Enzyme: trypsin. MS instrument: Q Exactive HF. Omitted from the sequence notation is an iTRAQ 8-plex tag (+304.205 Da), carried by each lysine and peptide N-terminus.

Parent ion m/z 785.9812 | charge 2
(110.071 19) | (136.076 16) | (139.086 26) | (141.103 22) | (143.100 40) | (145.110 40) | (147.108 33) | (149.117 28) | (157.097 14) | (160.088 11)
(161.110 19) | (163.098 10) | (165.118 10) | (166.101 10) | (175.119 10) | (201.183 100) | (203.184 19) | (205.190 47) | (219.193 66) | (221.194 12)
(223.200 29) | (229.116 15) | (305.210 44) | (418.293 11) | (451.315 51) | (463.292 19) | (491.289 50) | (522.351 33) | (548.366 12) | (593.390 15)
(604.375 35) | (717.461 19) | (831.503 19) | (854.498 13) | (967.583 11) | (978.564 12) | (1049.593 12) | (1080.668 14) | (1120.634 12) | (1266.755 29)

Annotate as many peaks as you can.
451.315 y1
522.351 y2
593.390 y3
854.498 y5
967.583 y6
1080.668 y7
491.289 b1
604.375 b2
717.461 b3
831.503 b4
978.564 b5
1049.593 b6
1120.634 b7
463.292 a1
305.210 intact tag

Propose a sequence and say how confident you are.
  WLLNFAAK - 99%

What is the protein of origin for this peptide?
Long-chain-fatty-acid--CoA ligase (A0A3Q1G7D1), residues 412 to 419.